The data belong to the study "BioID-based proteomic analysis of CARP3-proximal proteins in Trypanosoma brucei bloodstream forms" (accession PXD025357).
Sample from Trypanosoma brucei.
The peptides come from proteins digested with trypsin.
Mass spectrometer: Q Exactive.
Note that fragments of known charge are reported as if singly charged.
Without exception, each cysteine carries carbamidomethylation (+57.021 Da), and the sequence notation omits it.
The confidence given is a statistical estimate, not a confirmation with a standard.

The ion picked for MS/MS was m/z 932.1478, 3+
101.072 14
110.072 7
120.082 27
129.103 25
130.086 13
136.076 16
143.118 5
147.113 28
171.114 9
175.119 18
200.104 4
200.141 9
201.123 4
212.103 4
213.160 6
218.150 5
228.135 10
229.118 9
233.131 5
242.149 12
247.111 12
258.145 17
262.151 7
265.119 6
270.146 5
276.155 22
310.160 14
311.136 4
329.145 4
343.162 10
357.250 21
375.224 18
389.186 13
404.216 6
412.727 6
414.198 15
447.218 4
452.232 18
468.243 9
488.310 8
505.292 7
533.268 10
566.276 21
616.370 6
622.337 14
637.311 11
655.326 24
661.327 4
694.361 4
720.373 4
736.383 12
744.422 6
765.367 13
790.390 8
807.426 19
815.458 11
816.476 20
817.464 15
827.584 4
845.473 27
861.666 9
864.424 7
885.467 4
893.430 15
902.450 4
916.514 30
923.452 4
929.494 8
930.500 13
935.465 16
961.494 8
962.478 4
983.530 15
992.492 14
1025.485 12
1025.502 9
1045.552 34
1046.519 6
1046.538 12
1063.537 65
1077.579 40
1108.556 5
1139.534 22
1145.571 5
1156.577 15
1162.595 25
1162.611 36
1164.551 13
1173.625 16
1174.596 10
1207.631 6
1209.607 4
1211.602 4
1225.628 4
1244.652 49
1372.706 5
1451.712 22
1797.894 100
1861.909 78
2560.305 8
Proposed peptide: VAPK(bio)NAQQVM(ox)LQAQEATQQLVEK (leaning)
Neutral mass: 2793.422 Da
Peak annotations: y(1) 147.11, y(2) 276.16, y(3) 375.22, y(4) 488.31, y(5) 616.37, y(6) 744.42, y(7) 845.47, y(8) 916.51, y(9) 1045.55, y(10) 1173.63, y(11) 1244.65, y(12) 1372.71, b(2) 171.11, b(4) 622.34, b(5) 736.38, b(6) 807.43, b(6)^2 404.22, b(7) 935.47, b(7)^2 468.24, b(8) 1063.54, b(9) 1162.61, b(10)^2 655.33, y(1)-H2O 129.10, y(1)-NH3 130.09, y(2)-H2O 258.15, y(10)-NH3 1156.58, b(6)-NH3 790.39, b(8)-NH3 1046.52, b(9)-NH3 1145.57, b(15)-NH3 1861.91, a(2) 143.12, int AQ 200.10, int QV-CO 200.14, int VE-CO 201.12, int LV 213.16, int QV 228.14, int VE 229.12, int LQ 242.15, int VM(ox) 247.11, int AQE-H2O 311.14, int AQE 329.15, int M(ox)LQ 389.19, int PK(bio) 452.23, int PK(bio)N 566.28, int APK(bio)N 637.31, int PK(bio)NAQQ 893.43, Imm-Q 101.07